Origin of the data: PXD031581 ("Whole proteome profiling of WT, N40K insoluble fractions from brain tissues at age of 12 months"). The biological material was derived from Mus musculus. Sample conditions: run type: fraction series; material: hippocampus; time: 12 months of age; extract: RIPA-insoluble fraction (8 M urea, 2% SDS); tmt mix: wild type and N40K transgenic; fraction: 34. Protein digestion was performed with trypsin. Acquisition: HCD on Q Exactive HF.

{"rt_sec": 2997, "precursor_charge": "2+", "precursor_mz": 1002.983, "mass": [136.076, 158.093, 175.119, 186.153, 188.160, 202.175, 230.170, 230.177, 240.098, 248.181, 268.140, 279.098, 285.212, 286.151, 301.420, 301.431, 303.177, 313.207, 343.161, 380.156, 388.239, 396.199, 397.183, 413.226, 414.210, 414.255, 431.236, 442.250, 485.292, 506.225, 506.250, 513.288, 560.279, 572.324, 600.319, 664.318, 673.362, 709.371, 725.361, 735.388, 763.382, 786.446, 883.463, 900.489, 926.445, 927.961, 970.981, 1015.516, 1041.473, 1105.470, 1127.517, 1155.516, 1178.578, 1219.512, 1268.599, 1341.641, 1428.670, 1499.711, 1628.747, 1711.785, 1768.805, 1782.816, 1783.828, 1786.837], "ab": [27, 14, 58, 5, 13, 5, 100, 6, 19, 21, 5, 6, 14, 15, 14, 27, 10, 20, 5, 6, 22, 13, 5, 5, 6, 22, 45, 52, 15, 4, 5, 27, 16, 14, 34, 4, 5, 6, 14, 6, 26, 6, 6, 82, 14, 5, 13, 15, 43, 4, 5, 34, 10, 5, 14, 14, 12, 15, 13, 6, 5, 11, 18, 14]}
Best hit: (+229.16)-M(+15.99)EASYYDNIIEQQR - 0.99
Mods: a TMT 6/10/11-plex tag on the N-terminus and oxidation on M1 | Chemical formula: C83[13C]4H134N21[15N]O30S | Cleavages seen: 13 of 13 | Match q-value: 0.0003 | Protein: Dedicator of cytokinesis protein 3 (Dock3, Q8CIQ7) | Organism: Mus musculus | Measured neutral mass: 2003.951 Da
Ion assignments: 136.076 (imm. Y), 158.093 (y1-NH3), 175.119 (y1), 230.170 (whole tag), 286.151 (y2-NH3), 303.177 (y2), 343.161 (internal DNI), 413.226 (y3-H2O), 414.210 (y3-NH3), 431.236 (y3), 442.250 (b2-CH4SO), 506.225 (internal YDNI), 506.250 (b2), 513.288 (b3-CH4SO), 560.279 (y4), 600.319 (b4-CH4SO), 664.318 (b4), 673.362 (y5), 763.382 (b5-CH4SO), 786.446 (y6), 883.463 (y7-NH3), 900.489 (y7), 926.445 (b6-CH4SO), 970.981 (prec-CH4SO++), 1015.516 (y8), 1041.473 (b7-CH4SO), 1105.470 (b7), 1155.516 (b8-CH4SO), 1178.578 (y9), 1219.512 (b8), 1268.599 (b9-CH4SO), 1341.641 (y10), 1428.670 (y11), 1499.711 (y12), 1628.747 (y13)